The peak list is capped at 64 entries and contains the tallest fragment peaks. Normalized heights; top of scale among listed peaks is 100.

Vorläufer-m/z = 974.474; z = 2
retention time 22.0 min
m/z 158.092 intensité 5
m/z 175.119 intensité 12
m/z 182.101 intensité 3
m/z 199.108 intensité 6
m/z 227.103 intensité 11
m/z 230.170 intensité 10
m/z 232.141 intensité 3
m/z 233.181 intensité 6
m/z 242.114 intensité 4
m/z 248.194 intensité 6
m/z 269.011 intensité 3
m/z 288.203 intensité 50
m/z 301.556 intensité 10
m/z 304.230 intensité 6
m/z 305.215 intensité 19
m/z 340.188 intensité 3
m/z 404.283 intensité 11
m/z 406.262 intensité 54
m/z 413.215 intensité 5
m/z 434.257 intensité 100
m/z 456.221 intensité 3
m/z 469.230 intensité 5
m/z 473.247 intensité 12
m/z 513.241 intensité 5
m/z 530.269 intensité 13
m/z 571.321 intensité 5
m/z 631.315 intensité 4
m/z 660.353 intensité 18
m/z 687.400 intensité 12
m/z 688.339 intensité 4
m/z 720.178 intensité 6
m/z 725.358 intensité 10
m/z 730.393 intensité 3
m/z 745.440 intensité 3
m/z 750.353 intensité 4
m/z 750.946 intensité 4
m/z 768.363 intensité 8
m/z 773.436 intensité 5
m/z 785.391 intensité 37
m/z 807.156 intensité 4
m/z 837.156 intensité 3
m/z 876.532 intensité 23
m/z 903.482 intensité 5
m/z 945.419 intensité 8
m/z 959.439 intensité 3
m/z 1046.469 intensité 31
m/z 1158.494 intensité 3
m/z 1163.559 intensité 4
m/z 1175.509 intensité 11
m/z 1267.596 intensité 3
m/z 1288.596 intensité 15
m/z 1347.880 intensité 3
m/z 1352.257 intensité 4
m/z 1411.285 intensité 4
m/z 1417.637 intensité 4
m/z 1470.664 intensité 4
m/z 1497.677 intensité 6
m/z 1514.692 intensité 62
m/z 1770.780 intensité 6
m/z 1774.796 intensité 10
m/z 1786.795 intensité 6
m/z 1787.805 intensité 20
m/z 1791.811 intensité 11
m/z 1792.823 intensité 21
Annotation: b1 (434.257); y15 (1514.692); a1 (406.262); y9 (785.391); y11 (1046.469); cleaved tag (305.215); b3 (660.353); y13 (1288.596); y6 (530.269); y5 (473.247); y1 (175.119); int PE (227.103); y12 (1175.509); y10 (945.419); y9-NH3 (768.363); int PE-CO (199.108); y15-NH3 (1497.677); b4 (773.436); y1-NH3 (158.092); y6-NH3 (513.241); int PEIE (469.230); int GPS (242.114); y14 (1417.637); y8 (688.339); b7 (1163.559); y7 (631.315); y5-NH3 (456.221); int PEI (340.188); y12-NH3 (1158.494); y2 (232.141); a4 (745.440)
Putative IDs:
1) [+304.2071]-EPEIETC[+57.0215]PGTGPSGGR [confident, 99%]
Chemical formula: C74[13C]7H131N21[15N]2O30S
Theoretical neutral mass: 1946.9328 Da
Explained intensity: 63%
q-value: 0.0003
Protein match: Consortin, connexin sorting protein (Cnst, A0A8I5ZKG8)
Protein positions: 380-395
Protein's organism: Rattus norvegicus
Measured neutral mass: 1946.933 Da
Stretches of unproven order: P12-G14

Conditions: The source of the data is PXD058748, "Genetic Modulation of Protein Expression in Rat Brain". The sample originates from Rattus norvegicus. Sample conditions: material: whole brain. Enzyme: trypsin. Run on Orbitrap Fusion, fragmented with HCD.